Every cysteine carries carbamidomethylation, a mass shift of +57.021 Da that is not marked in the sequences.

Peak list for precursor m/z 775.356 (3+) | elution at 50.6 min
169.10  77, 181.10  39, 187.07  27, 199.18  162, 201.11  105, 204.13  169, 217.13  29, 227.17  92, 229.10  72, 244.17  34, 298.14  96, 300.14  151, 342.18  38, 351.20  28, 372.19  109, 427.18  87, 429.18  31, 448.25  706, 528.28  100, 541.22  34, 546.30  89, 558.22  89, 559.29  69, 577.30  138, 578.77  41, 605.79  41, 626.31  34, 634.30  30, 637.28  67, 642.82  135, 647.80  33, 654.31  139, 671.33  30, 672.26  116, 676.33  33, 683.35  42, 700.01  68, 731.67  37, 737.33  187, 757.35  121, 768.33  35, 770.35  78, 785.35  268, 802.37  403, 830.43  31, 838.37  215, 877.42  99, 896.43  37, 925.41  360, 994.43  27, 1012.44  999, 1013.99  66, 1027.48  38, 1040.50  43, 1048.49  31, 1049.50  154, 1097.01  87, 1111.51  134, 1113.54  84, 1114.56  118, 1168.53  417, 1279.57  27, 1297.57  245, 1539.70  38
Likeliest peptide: MPAEENLK[+114.0429]EGVSSTCEPFGK (prob. 0.99)
Mods: a diglycine remnant of ubiquitin on K8; Molecular formula: C97H154N26O36S2; Cleavages seen: 18 of 19; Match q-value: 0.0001; Protein match: Synaptosomal-associated protein 47 (Snap47, Q8R570); Residues: 186-205; Taxon: Mus musculus; Precursor neutral mass: 2323.046 Da; Residues whose order the peaks leave open: G19-K20
Explained peaks:
| m/z | ion |
|---|---|
| 1012.44 | y9 |
| 448.25 | y4 |
| 1168.53 | y11 |
| 925.41 | y8 |
| 785.35 | b7 |
| 1297.57 | y12 |
| 838.37 | y7 |
| 737.33 | y6 |
| 204.13 | y2 |
| 300.14 | b3 |
| 654.31 | internal PAEENL |
| 577.30 | y5 |
| 1111.51 | y10 |
| 757.35 | a7 |
| 672.26 | b6 |
| 372.19 | internal K[+114.0429]E |
| 201.11 | a2 |
| 528.28 | internal K[+114.0429]EGV |
| 298.14 | internal PAE |
| 558.22 | b5 |
| 427.18 | internal PAEE |
| 1097.01 | y19(2+) |
| 770.35 | y13(2+) |
| 169.10 | internal PA |
| 229.10 | b2 |
| 559.29 | y5-18 |
| 578.77 | b9(2+) |
| 1027.48 | b8 |
| 1539.70 | y13 |
| 731.67 | y19(3+) |
| 541.22 | internal PAEEN |
| 647.80 | b11-18(2+) |
| 429.18 | b4 |
| 1048.49 | y18(2+) |
| 351.20 | y3 |
| 187.07 | internal EG |
| 994.43 | y9-18 |

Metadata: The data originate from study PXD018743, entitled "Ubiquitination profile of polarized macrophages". Species: Mus musculus. Recorded for this sample: material: macrophages; treatment: lipopolysaccharide; extract: K-ε-GG ubiquitin remnant peptide enrichment. Peptides were generated by digestion with trypsin. The peptide ions were fragmented by HCD; the mass spectrometer was Q Exactive.